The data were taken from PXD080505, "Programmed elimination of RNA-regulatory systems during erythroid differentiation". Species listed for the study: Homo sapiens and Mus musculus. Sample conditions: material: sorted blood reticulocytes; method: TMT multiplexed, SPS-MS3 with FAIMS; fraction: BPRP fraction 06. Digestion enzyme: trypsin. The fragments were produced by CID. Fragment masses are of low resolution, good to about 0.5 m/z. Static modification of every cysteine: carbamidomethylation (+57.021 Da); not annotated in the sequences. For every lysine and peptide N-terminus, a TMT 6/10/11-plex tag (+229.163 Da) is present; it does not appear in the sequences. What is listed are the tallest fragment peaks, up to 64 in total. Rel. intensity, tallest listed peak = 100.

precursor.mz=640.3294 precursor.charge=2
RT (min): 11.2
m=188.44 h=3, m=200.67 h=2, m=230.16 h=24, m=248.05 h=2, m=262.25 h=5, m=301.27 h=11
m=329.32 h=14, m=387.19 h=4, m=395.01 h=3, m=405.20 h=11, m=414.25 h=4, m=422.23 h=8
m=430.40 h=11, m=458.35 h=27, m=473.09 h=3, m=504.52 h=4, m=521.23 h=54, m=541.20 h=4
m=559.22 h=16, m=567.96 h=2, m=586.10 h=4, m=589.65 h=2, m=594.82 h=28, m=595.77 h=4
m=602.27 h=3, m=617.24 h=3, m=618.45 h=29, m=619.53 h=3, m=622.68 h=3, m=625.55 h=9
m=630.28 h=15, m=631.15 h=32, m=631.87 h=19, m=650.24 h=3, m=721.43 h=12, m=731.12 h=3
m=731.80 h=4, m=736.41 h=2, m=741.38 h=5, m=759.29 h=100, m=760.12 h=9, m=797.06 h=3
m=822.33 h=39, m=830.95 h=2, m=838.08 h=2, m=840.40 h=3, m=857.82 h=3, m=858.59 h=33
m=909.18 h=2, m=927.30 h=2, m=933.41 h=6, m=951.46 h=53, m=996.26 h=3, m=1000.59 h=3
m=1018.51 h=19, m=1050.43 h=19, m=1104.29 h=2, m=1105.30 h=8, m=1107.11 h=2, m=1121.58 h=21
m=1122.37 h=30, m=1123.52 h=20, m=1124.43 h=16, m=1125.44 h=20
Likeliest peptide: VETAEVCSR
Reliability: near certain
Mods: only the fixed ones | Calculated mass: 1278.6441 Da | Precursor error: +0.1 ppm | Cleavages seen: 7 of 8 | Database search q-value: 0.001 | Protein match: Ubiquitin carboxyl-terminal hydrolase MINDY-1 (Mindy1, Q76LS9) | Location: 88-96 | Species: Mus musculus | Neutral mass: 1278.644 Da | Order not fixed by the main ion series: S8-R9
Peak annotations:
m=188.44 h=3 none, m=200.67 h=2 none, m=230.16 h=24 none, m=248.05 h=2 none, m=262.25 h=5 y2, m=301.27 h=11 a1
m=329.32 h=14 b1, m=387.19 h=4 none, m=395.01 h=3 none, m=405.20 h=11 y3-NH3, m=414.25 h=4 none, m=422.23 h=8 y3
m=430.40 h=11 a2, m=458.35 h=27 b2, m=473.09 h=3 none, m=504.52 h=4 none, m=521.23 h=54 y4, m=541.20 h=4 b3-H2O
m=559.22 h=16 b3, m=567.96 h=2 none, m=586.10 h=4 none, m=589.65 h=2 none, m=594.82 h=28 none, m=595.77 h=4 none
m=602.27 h=3 none, m=617.24 h=3 none, m=618.45 h=29 none, m=619.53 h=3 none, m=622.68 h=3 none, m=625.55 h=9 none
m=630.28 h=15 b4, m=631.15 h=32 parent-H2O(2+), m=631.87 h=19 none, m=650.24 h=3 y5, m=721.43 h=12 y6, m=731.12 h=3 none
m=731.80 h=4 none, m=736.41 h=2 none, m=741.38 h=5 b5-H2O, m=759.29 h=100 b5, m=760.12 h=9 b5+i, m=797.06 h=3 none
m=822.33 h=39 y7, m=830.95 h=2 none, m=838.08 h=2 none, m=840.40 h=3 b6-H2O, m=857.82 h=3 none, m=858.59 h=33 b6
m=909.18 h=2 none, m=927.30 h=2 none, m=933.41 h=6 y8-H2O, m=951.46 h=53 y8, m=996.26 h=3 none, m=1000.59 h=3 b7-H2O
m=1018.51 h=19 b7, m=1050.43 h=19 none, m=1104.29 h=2 none, m=1105.30 h=8 none, m=1107.11 h=2 none, m=1121.58 h=21 none
m=1122.37 h=30 none, m=1123.52 h=20 none, m=1124.43 h=16 none, m=1125.44 h=20 none